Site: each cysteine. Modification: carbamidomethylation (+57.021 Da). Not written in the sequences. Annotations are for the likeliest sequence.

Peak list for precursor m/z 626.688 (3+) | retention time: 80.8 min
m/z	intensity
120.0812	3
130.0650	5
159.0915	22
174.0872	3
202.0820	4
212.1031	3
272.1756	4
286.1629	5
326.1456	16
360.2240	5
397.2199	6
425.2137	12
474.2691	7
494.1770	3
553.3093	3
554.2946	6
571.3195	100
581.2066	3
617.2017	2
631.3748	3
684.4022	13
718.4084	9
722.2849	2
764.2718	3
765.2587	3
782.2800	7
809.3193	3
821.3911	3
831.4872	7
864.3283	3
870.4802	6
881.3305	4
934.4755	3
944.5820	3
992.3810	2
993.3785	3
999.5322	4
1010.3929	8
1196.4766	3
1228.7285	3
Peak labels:
718.41 → y6
831.49 → y7
821.39 → b8
934.48 → b9
944.58 → y8
1228.73 → y11
631.37 → y5
Leading candidate: VQVDAHGNILLSTLEIR
ID confidence: very likely, 90%
Elemental formula: C82H140N24O26 | Calculated mass: 1877.0371 Da | Intensity explained: 10% | Cleavages seen: 6 of 16 | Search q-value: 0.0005 | Neutral mass: 1877.042 Da

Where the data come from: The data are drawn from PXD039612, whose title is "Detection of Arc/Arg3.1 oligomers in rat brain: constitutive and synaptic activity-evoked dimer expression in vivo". In terms of species, the sample is from Rattus norvegicus. Digest: trypsin. Instrument: Orbitrap Exploris 480 (fragmentation by HCD).